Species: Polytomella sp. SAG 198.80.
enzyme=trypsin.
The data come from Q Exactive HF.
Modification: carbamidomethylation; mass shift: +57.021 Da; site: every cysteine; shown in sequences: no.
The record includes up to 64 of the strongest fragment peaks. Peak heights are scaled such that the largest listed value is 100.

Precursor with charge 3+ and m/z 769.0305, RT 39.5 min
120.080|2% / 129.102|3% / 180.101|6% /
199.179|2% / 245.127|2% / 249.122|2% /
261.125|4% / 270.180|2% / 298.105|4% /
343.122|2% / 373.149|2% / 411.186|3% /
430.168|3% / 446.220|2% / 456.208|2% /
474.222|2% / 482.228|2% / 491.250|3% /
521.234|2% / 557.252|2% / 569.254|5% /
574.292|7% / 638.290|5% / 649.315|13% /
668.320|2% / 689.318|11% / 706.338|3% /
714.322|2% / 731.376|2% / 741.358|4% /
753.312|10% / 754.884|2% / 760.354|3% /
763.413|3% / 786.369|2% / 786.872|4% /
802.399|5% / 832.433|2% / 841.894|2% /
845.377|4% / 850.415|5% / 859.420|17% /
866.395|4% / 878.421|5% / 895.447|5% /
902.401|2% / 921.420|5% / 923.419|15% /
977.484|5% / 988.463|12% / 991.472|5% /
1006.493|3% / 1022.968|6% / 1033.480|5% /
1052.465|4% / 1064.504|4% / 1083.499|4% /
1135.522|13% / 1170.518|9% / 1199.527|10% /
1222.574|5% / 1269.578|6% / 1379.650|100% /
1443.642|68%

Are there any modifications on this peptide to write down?
Yes, modified as follows: oxidation on M2 and oxidation on M16.

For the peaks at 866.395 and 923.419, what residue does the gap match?
Difference 57.024, in line with glycine (G) (residue mass 57.021).

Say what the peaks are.
y12-CH4SO 1379.650
y12 1443.642
y8-CH4SO 859.420
y8 923.419
y10-CH4SO 1135.522
y9-CH4SO 988.463
y6-CH4SO 689.318
y10 1199.527
y6 753.312
y5-CH4SO 574.292
y18 2+ 1022.968
y5 638.290
y7-CH4SO 802.399
y16-NH3 2+ 921.420
y13 2+ iso1 786.872
y9 1052.465
y7 866.395
b2 261.125
y4 491.250
y4-NH3 474.222
b6-CH4SO 557.252
y13 2+ 786.369
internal PFFE 521.234
imm F 120.080

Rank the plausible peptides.
IM[+15.9949]ADSSLKPFFEGIDM[+15.9949]STQR (0.99)

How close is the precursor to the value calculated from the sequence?
Using the theoretical m/z of 769.0328, one obtains an error of -3.0 ppm.